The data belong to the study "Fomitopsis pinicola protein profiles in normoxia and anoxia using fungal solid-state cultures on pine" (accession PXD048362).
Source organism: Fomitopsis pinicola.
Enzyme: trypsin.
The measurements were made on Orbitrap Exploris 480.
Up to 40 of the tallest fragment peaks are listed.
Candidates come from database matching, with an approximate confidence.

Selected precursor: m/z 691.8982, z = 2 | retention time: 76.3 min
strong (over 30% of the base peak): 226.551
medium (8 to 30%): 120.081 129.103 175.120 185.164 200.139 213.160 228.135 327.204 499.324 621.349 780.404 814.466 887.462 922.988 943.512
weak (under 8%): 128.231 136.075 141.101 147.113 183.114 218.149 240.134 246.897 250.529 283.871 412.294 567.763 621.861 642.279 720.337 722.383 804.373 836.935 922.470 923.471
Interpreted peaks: 129.103 (y1-H2O), 147.113 (y1), 185.164 (a2), 200.139 (y2-H2O), 213.160 (b2), 218.149 (y2), 327.204 (b3), 499.324 (y5), 814.466 (y8), 943.512 (y9)
Matches:
* VINIESLDPALAK - 0.99
Mods: none
Elemental formula: C62H107N15O20
Theoretical neutral mass: 1381.7817 Da
Bonds covered: 7 of 12
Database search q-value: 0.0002
Precursor neutral mass: 1381.782 Da
Residues whose order the peaks leave open: V1-I2, S6-D8, P9-L11